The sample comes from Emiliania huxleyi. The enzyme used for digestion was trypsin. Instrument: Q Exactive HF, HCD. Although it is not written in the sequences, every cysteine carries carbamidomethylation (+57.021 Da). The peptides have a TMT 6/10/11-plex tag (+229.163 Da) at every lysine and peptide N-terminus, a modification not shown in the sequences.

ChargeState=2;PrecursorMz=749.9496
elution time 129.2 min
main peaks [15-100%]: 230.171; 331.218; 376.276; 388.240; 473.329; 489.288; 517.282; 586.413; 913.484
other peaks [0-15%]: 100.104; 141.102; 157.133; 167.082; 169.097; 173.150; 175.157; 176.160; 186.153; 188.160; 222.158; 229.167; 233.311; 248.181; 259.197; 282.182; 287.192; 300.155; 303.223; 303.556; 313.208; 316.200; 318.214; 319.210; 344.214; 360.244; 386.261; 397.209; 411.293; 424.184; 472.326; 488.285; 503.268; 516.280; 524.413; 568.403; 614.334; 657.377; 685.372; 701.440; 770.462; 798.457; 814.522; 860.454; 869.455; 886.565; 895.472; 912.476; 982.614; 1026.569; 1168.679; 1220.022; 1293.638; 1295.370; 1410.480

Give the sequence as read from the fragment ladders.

Neutral precursor mass: 1497.885 Da, from m/z 749.9496 at charge 2+.

Here is the y series, read from the C-terminus and starting from water plus a proton (19.018):
y1 376.276: +357.258 = K(+229.16)
y2 473.329: +97.053 = P
y3 586.413: +113.084 = L/I
y4 701.440: +115.027 = D
y5 814.522: +113.082 = L/I
y7 982.614: +168.092 = a gap, perhaps A + P
y? 1168.679: +186.065 = a gap, perhaps W, or A + D, or E + G
The last y ion falls 330.21 short of MH+, which corresponds to T with the terminal +229.16

b series, reading in from the N-terminus, initial value a proton (1.007):
b1 331.218: +330.211 = T with the terminal +229.16
b2 388.240: +57.022 = G
b3 517.282: +129.042 = E
b4 614.334: +97.052 = P
b5 685.372: +71.038 = A
b6 798.457: +113.085 = L/I
b7 913.484: +115.027 = D
b8 1026.569: +113.085 = L/I
Going from the last b ion to the whole peptide (MH+ minus water): 454.31 = a gap, perhaps K(+229.16) + P

The peptide in the match is TGEPALDLPK, at 1497.881 Da by calculation. The steps do not tell L from I, so the letters chosen there are not shown by the ladders.

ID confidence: 99%
Annotation: 376.276: y1+ | 473.329: y2+ | 586.413: y3+ | 701.440: y4+ | 814.522: y5+ | 982.614: y7+ | 1168.679: y9+ | 331.218: b1+ | 388.240: b2+ | 517.282: b3+ | 614.334: b4+ | 685.372: b5+ | 798.457: b6+ | 913.484: b7+ | 1026.569: b8+ | 568.403: y3-H2O+ | 895.472: b7-H2O+ | 303.223: a1+ | 360.244: a2+ | 489.288: a3+ | 657.377: a5+ | 770.462: a6+ | 141.102: PA-CO internal | 169.097: PA internal | 282.182: PAL internal | 300.155: ALD internal | 397.209: PALD internal | 230.171: whole tag